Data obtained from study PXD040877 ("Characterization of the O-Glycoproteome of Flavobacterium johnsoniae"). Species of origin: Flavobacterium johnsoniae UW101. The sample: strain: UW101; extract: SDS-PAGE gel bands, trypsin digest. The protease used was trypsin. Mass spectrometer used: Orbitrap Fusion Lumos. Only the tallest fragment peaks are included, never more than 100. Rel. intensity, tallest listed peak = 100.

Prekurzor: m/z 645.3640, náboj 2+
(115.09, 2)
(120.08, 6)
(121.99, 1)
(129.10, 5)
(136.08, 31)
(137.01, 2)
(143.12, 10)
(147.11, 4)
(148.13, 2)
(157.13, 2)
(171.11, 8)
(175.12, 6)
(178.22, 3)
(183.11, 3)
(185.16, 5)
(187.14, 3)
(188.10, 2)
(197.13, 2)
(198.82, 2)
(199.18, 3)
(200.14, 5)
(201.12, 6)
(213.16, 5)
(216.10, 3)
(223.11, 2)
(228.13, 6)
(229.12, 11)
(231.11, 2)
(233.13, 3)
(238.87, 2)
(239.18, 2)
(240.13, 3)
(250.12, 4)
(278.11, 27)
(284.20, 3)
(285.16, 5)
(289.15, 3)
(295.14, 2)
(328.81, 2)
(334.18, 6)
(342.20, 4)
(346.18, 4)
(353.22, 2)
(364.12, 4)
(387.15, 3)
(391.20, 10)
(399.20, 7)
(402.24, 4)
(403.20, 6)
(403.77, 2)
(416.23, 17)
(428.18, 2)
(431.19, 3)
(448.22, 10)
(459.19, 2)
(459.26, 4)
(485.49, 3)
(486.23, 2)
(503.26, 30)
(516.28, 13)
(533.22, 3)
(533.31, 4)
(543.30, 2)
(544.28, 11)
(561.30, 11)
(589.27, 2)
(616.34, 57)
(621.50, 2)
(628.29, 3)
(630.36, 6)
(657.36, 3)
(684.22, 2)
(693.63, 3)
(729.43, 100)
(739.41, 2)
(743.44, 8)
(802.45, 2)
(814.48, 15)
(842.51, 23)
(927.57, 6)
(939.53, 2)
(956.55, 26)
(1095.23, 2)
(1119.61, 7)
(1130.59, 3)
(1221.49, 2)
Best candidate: GIYNIIISPGSR (prob. 99%)
Formula: C58H96N16O17
Calculated mass: 1288.7139 Da
Precursor error: -0.4 ppm
Explained intensity: 68%
Bond coverage: 8 of 11
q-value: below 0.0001
Observed mass: 1288.713 Da
Peaks accounted for: imm Y = 136.08, a2 = 143.12, b2 = 171.11, y1 = 175.12, int(IS-18) = 183.11, int(NI-28) = 200.14, int(IS) = 201.12, int(NI) = 228.13, int(YN-28) = 250.12, int(YN) = 278.11, b3 = 334.18, int(IYN) = 391.20, y4-17 = 399.20, y4 = 416.23, b4-17 = 431.19, b4 = 448.22, y5-17 = 486.23, y5 = 503.26, a5 = 533.31, b5-18 = 543.30, b5-17 = 544.28, b5 = 561.30, y6 = 616.34, b6-17 = 657.36, y7 = 729.43, y8 = 842.51, y9-17 = 939.53, y9 = 956.55, y10 = 1119.61